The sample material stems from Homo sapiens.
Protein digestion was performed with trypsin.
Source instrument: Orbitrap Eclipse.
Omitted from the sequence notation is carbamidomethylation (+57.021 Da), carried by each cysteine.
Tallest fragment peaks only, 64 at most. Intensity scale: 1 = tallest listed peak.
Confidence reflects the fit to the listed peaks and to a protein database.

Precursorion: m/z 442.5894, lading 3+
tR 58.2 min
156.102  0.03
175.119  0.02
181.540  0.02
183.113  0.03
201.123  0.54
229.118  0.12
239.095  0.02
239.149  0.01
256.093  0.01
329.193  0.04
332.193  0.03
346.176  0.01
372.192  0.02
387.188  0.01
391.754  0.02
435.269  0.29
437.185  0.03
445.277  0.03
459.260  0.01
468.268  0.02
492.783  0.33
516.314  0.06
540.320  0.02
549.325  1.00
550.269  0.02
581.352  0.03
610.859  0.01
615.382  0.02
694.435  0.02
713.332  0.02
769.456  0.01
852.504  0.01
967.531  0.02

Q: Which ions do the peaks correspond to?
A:
| m/z | ion |
|---|---|
| 175.119 | y1 +R |
| 329.193 | y3 +PG |
| 391.754 | y7^2+ |
| 435.269 | y8^2+ +S |
| 492.783 | y9^2+ +D |
| 549.325 | y10^2+ +L |
| 229.118 | b2 +DI |
| 468.268 | y4-NH3 |
| 581.352 | y5-NH3 |
| 694.435 | y6-NH3 |
| 852.504 | y8-NH3 |
| 967.531 | y9-NH3 |
| 540.320 | y10-H2O^2+ |
| 201.123 | a2 |
| 387.188 | internal-LDSA |

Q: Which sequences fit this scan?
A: DILDSALLRPGR
Probability correct: 99%